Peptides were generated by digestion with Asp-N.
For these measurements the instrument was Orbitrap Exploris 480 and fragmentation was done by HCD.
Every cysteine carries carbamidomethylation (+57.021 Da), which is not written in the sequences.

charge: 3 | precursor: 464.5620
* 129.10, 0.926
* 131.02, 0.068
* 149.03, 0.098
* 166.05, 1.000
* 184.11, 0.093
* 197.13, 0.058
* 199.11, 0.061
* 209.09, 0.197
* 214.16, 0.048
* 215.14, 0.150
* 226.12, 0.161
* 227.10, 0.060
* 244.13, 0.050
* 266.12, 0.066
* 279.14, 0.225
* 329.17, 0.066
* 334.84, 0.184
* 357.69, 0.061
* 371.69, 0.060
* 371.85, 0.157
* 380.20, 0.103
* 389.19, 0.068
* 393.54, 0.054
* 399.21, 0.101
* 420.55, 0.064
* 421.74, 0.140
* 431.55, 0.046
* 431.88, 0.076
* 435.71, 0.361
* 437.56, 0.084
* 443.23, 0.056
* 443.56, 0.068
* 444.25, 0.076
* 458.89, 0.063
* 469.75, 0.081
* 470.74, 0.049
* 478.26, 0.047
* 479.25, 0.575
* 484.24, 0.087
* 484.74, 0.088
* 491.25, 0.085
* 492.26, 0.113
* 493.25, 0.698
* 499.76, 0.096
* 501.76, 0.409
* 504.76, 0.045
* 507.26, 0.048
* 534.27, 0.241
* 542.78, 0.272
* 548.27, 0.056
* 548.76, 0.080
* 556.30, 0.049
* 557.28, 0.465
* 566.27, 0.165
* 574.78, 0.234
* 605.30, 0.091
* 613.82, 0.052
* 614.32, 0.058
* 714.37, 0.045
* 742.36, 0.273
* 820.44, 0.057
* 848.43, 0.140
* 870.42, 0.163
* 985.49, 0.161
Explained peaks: y1 (166.05), y2 (279.14), y9²⁺ (574.78), b2 (244.13), b7 (848.43), b8 (985.49), b8²⁺ (493.25), b9²⁺ (557.28), b10²⁺ (613.82), y2-CH4SO (215.14), y3-H2O (389.19), y9-CH4SO²⁺ (542.78), y9-NH3²⁺ (566.27), b2-H2O (226.12), b2-NH3 (227.10), b8-H2O²⁺ (484.24), b8-NH3²⁺ (484.74), b9-H2O²⁺ (548.27), b9-NH3²⁺ (548.76), b10-NH3²⁺ (605.30), a7 (820.44), precursor-CH4SO³⁺ (443.23), precursor-NH3³⁺ (458.89), int DRVY (534.27), precursor-CH4SO³⁺ isotope (443.56), b10²⁺ isotope (614.32)
Matches: {"DKADRVYHQLM[Oxidation]": "99%"}
Modified residues: oxidation on M11; Chemical formula: C59H94N18O19S; Error: -1.6 ppm; Explained intensity: 48%; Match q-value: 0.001; Measured neutral mass: 1390.664 Da; Termini: one end was not made by the enzyme